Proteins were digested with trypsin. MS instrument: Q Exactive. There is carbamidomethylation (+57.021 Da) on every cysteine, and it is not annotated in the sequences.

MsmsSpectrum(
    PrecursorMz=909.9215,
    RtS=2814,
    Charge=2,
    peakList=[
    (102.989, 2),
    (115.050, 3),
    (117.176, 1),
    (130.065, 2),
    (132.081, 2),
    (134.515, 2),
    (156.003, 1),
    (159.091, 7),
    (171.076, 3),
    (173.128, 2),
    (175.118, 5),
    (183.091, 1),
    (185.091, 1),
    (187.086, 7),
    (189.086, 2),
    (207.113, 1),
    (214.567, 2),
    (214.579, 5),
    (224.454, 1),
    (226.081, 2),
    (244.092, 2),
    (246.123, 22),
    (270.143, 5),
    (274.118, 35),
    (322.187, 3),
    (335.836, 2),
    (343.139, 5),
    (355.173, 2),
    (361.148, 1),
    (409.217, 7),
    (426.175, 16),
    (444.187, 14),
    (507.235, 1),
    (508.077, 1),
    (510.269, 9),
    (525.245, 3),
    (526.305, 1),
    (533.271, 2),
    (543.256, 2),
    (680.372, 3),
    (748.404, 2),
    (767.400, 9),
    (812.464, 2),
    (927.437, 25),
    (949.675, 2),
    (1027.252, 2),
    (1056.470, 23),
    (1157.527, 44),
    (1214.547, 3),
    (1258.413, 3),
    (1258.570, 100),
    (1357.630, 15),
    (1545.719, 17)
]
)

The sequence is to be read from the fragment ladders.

The 2+ precursor ion, m/z 909.9215, has neutral mass 1817.828 Da.

y series, read from the C-terminus, beginning at water plus a proton (19.018):
y1 175.118: +156.100 = R
y2 322.187: +147.069 = F
y3 409.217: +87.030 = S
y4 510.269: +101.052 = T
y ion 680.372: +170.103 = maybe A + V, or G + L/I; order not shown
y ion 767.400: +87.028 = S
y ion 927.437: +160.037 = C(+57.02)
y ion 1056.470: +129.033 = E
y ion 1157.527: +101.057 = T
y ion 1258.570: +101.043 = T
y ion 1357.630: +99.060 = V
y ion 1545.719: +188.089 = maybe S + T; order not shown
MH+ exceeds the last y ion by 273.12, corresponding to maybe C(+57.02) + L/I, or S + W; order not shown

b ladder, starting at 1.007 for a proton, read from the N-terminus:
b2 274.118: +273.111 = maybe C(+57.02) + L/I, or S + W; order not shown
b3 361.148: +87.030 = S

Joining the ladders at b 361.148 and y 1357.630: 101.07 = T

These steps get as far as [gap 273.111]STVTTECS[gap 170.103]TSFR, leaving the gaps open.

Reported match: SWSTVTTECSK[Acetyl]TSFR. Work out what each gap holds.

Gap 273.111 -> SW (273.111)
Gap 170.103 -> K[Acetyl] (170.106)
Whole peptide: calculated 1817.825 Da, measured 1817.828.

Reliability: 99%
Ions assigned: y1 = 175.118, y2 = 322.187, y3 = 409.217, y4 = 510.269, y5 = 680.372, y6 = 767.400, y7 = 927.437, y8 = 1056.470, y9 = 1157.527, y10 = 1258.570, y11 = 1357.630, y13 = 1545.719, b2 = 274.118, b3 = 361.148, b3-18 = 343.139, b4-18 = 444.187, b5-18 = 543.256, a2 = 246.123, int. ST-18 = 171.076, int. ST = 189.086, imm(W) = 159.091